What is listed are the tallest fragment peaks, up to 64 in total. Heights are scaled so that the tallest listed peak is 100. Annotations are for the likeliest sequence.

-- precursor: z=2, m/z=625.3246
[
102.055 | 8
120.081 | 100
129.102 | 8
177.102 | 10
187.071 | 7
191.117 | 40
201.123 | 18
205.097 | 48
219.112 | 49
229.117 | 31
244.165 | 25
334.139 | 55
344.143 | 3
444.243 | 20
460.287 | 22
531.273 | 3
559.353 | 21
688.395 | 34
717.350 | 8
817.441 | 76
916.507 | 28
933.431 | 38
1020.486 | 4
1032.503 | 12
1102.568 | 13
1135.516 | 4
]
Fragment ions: Imm-F (120.08); y7 (817.44); b3 (334.14); b2 (205.10); y6 (688.40); internal EV (229.12); y8 (916.51); y4 (460.29); y5 (559.35); internal EV-CO (201.12); y10 (1102.57); a2 (177.10); Imm-E (102.06); internal GE (187.07)
Top candidate: FGEVEEVALTR
Estimated confidence: very strong, 99%
Molecular formula: C55H88N14O19 | Monoisotopic mass: 1248.6350 Da | Cleavages seen: 7 of 10 | Taxon: Pseudomonas putida | Order taken from the database: A8-R11
Further peaks fit a co-eluting peptide: AFVSEWSPEAK, charge 2, m/z 625.80; its peaks: b2 (219.11); y4 (444.24); y5 (531.27); y6 (717.35); y8 (933.43); y9 (1032.50)

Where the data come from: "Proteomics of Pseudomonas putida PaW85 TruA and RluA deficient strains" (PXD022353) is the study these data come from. The sample comes from Pseudomonas putida KT2440. The sample: strain: PaW85 (KT2440 isogenic); material: whole cells; genotype: truA deletion; medium: M9 glucose + casamino acids; time: mid-log phase. Digest: trypsin. These spectra were measured on LTQ Orbitrap XL.